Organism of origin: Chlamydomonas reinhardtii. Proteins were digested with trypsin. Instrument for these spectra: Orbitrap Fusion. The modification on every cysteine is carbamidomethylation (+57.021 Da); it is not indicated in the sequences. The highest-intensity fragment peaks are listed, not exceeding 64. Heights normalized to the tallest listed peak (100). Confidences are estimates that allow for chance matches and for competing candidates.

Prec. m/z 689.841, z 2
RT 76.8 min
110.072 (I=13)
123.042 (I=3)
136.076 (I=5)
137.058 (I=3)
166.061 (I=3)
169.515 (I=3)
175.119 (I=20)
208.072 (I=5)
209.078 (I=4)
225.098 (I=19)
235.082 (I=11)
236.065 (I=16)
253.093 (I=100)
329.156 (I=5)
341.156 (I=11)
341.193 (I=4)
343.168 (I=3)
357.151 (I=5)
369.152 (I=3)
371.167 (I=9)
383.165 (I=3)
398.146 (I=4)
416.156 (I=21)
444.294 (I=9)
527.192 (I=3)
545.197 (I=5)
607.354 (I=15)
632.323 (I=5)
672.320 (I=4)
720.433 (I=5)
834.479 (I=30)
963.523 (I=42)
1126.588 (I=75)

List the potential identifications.
1) DHYENLYAVVR - firm, 99%

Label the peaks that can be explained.
253.09: b2, 1126.59: y9, 963.52: y8, 834.48: y7, 416.16: b3, 175.12: y1, 225.10: a2, 607.35: y5, 110.07: imm H, 235.08: b2-H2O, 444.29: y4, 136.08: imm Y, 545.20: b4, 720.43: y6, 632.32: y10(2+), 398.15: b3-H2O, 527.19: b4-H2O

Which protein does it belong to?
JmjC domain-containing protein (CHLRE_03g175750v5, A0A2K3DXE4), residues 206 to 216.